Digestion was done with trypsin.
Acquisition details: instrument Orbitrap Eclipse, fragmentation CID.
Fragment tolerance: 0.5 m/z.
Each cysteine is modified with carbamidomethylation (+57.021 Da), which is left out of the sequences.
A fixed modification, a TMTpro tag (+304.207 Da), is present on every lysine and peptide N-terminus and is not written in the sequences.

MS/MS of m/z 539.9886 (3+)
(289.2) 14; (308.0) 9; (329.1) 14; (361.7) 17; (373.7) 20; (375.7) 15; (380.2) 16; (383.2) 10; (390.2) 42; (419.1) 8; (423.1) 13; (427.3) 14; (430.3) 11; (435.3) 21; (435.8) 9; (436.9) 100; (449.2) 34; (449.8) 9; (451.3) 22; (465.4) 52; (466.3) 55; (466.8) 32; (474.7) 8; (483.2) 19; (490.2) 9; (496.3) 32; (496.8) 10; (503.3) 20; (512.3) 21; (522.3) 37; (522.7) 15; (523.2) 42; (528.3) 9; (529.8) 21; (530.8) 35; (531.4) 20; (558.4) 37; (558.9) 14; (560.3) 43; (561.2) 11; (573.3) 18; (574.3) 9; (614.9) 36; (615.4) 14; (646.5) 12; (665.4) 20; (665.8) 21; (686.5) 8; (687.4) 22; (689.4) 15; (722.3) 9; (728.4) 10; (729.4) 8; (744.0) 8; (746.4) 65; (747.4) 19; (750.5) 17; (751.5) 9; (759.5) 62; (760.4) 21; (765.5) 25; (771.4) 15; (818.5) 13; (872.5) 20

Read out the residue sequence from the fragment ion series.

The uncharged mass of the precursor at m/z 539.9886 (3+) is 1616.944 Da.

Starting from water plus a proton (19.018), the y series reads from the C-terminus:
y2 289.2: +270.2 = a gap, perhaps N + R
y3 390.2: +101.0 = T
y4 503.3: +113.1 = L/I
y5 560.3: +57.0 = G
y6 689.4: +129.1 = E
y7 746.4: +57.0 = G
Beyond the last y ion, up to the whole peptide (MH+): 871.6 = an unresolved gap

b ladder, starting at 1.007 for a proton, read from the N-terminus:
b2 531.4: +530.4 = a gap, perhaps E + P, or L/I + L/I, after taking off the terminal +304.21
b3 646.5: +115.1 = D
b4 759.5: +113.0 = L/I
b5 872.5: +113.0 = L/I

From these steps alone: [530.4 Da]DLLGEGLT[270.2 Da]. L = Leu or Ile.

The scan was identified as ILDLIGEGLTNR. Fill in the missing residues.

Gap 530.4 -> [TMTpro]-IL (530.375)
Gap 270.2 -> NR (270.144)
Calculated mass 1616.942 Da; observed 1616.944 Da.

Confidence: 0.99
Peak labels:
y7 746.4
b4 759.5
b6++ 465.4
y5 560.3
y3 390.2
b8++ 558.4
b9++ 614.9
b7++ 529.8
b4 iso1 760.4
b5 872.5
y7++ 373.7
y4 503.3
b2 531.4
y7 iso1 747.4
y6 689.4
y2 289.2
b3 646.5
y5 iso1 561.2
y8++ 430.3